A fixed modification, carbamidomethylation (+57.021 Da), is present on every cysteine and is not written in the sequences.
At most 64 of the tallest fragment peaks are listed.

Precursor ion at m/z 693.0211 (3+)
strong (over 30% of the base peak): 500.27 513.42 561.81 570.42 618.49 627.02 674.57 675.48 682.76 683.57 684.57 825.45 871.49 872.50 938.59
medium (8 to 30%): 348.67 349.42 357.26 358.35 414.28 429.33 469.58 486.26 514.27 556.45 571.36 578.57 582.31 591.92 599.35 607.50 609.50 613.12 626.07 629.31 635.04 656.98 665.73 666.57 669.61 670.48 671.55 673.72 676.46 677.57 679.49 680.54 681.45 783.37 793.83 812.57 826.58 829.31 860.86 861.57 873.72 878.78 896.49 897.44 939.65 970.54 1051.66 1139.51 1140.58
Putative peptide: NNKPGEQEEIIEPVAAGGPK
Chance of being right: 99%
Elemental formula: C89H145N25O32
Calculated monoisotopic mass: 2076.0487 Da
Error: -3.5 ppm
Share of listed intensity explained: 32%
Bonds covered: 10 of 19
What each peak is:
  348.67 y(8)++
  357.26 b(3)
  429.33 y(5)
  500.27 y(6)
  570.42 b(10)++
  599.35 y(7)
  627.02 b(11)++
  812.57 y(16)++
  825.45 y(9)
  826.58 y(9) isotope
  860.86 y(17)++ or b(16)++
  897.44 b(8)
  938.59 y(10)
  939.65 y(10) isotope
  1051.66 y(11)
  1139.51 b(10)
  1140.58 b(10) isotope

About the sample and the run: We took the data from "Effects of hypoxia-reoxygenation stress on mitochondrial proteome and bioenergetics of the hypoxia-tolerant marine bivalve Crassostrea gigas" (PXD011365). Sample from Magallana gigas. Sample details: material: gill mitochondria; extract: phosphoprotein-enriched mitochondrial proteins. Peptides were produced with trypsin as the protease. MS2 resolution: low (0.5 m/z tolerance).